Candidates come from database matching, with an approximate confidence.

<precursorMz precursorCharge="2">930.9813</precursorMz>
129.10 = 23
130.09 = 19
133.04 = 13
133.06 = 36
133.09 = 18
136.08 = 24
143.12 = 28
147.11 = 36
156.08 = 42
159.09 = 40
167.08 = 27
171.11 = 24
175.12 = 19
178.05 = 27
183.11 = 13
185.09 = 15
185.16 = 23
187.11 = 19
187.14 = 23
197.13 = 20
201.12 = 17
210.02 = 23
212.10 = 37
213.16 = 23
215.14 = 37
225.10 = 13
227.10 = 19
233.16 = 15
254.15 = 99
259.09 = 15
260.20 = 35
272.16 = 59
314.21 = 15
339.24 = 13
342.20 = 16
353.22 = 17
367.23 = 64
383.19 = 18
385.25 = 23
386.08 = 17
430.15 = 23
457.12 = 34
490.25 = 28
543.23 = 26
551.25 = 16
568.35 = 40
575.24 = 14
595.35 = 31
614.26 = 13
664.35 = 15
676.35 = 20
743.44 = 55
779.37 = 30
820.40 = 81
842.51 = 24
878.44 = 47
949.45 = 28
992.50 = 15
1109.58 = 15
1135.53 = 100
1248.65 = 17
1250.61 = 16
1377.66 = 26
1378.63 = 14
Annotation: 129.10 y1-H2O; 130.09 y1-NH3; 143.12 a2; 147.11 y1; 159.09 Imm-W; 171.11 b2; 185.16 internal-LV-CO; 187.11 internal-SV; 187.14 internal-LT-CO; 197.13 internal-LT-H2O; 213.16 internal-LV; 215.14 internal-LT; 254.15 b3-H2O; 260.20 y2; 272.16 b3; 314.21 internal-TLV; 342.20 internal-LVE; 367.23 b4-H2O; 385.25 b4; 490.25 y4; 595.35 b6-H2O; 676.35 y6; 820.40 y8; 949.45 y9; 1135.53 y10; 1377.66 y12
Peptide: GLTLVELWEGSSVDDIK (0.99)
Mods: none
Calculated mass: 1859.9517 Da
Precursor error: -1.9 ppm
Bond coverage: 11 of 16
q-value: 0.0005

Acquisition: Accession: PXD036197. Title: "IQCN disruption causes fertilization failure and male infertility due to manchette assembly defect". Organism(s): Mus musculus. Sample conditions: strain: C57BL/6J; material: testis; time: 8 weeks of age; extract: calmodulin immunoprecipitation eluate. Digestion of the proteins employed trypsin. The experiment used Q Exactive HF as its mass spectrometer. Charge deconvolution was applied to those fragments whose charge was readable.